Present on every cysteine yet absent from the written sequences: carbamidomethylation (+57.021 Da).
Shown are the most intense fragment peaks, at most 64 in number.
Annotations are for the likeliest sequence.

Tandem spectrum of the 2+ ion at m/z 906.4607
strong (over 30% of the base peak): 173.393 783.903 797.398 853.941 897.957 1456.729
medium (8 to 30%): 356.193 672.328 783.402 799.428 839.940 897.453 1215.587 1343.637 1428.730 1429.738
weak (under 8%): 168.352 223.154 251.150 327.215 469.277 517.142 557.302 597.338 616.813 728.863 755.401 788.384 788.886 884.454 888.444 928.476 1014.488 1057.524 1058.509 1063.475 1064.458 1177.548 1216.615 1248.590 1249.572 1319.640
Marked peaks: 356.193 [y3], 469.277 [y4], 597.338 [y5], 755.401 [y7], 884.454 [y8], 327.215 [b3], 557.302 [b5], 799.428 [b7], 928.476 [b8], 1057.524 [b9], 1215.587 [b11], 1343.637 [b12], 672.328 [b12 2+], 1456.729 [b13], 728.863 [b13 2+], 797.398 [b14 2+], 853.941 [b15 2+], 788.384 [b14-H2O 2+], 788.886 [b14-NH3 2+], 1428.730 [a13], 897.453 [precursor-H2O 2+], 897.957 [precursor-NH3 2+], 223.154 [int LH-CO], 251.150 [int LH], 1429.738 [a13 13C]
Candidate: LGRTELEEESAQLHLS
P(correct): 99%
Modified residues: none; Molecular formula: C76H126N22O29; Theoretical neutral mass: 1810.9061 Da; Cleavages seen: 10 of 15; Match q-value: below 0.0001; Source protein: DNA topoisomerase (ATP-hydrolyzing) (gyrA, A0A0D8FTI6); Taxon: Ferrimicrobium acidiphilum; Measured neutral mass: 1810.907 Da; Termini: one end was not made by the enzyme; Residues the ladder does not order: L1-R3, T4-E5, L6-E7, S10-A11

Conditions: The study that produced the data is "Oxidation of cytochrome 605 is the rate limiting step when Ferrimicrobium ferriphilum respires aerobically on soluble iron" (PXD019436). Organism(s): Ferrimicrobium acidiphilum DSM 19497. The sample was digested using trypsin. Acquisition details: instrument Orbitrap Fusion, fragmentation HCD.